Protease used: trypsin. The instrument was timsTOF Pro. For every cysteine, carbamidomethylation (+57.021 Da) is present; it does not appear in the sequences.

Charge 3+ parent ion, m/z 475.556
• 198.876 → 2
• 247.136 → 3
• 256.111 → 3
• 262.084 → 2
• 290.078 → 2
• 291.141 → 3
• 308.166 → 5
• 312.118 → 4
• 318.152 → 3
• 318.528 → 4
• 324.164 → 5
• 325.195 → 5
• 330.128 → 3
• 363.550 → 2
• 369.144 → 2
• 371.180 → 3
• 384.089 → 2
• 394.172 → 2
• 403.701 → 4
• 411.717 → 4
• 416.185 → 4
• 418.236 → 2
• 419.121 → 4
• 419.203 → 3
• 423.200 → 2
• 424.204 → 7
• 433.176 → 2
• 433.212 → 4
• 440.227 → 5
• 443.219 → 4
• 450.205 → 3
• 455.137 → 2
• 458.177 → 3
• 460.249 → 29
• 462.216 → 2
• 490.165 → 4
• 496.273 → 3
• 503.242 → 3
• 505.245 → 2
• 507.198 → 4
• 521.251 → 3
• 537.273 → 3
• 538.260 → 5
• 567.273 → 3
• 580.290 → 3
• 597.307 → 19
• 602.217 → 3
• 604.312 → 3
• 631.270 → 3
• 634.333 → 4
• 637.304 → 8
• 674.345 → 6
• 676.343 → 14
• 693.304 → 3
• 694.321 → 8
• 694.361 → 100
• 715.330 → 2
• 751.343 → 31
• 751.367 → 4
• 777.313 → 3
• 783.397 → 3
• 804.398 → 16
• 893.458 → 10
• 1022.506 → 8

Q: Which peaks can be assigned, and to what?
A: 460.249 = y4, 597.307 = y5, 694.361 = y6, 411.717 = y7^2, 893.458 = y8, 1022.506 = y9, 443.219 = y4-NH3, 580.290 = y5-NH3, 676.343 = y6-H2O, 804.398 = y7-H2O, 503.242 = y9-NH3^2, 567.273 = y10-H2O^2, 256.111 = b2-H2O, 262.084 = CE-CO internal, 290.078 = CE internal, 312.118 = EEA-H2O internal, 330.128 = EEA internal, 419.121 = CEE internal, 423.200 = HGID internal

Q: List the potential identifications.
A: LCEEAQPHGIDR (prob. 99%)

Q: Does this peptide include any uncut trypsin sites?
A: None present.

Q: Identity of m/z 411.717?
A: m/z 411.717: y7^2, the last 7 residues (QPHGIDR), charge 2+.

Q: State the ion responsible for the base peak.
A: What appears at m/z 694.361 is y6, namely the last 6 residues (PHGIDR), charge 1+.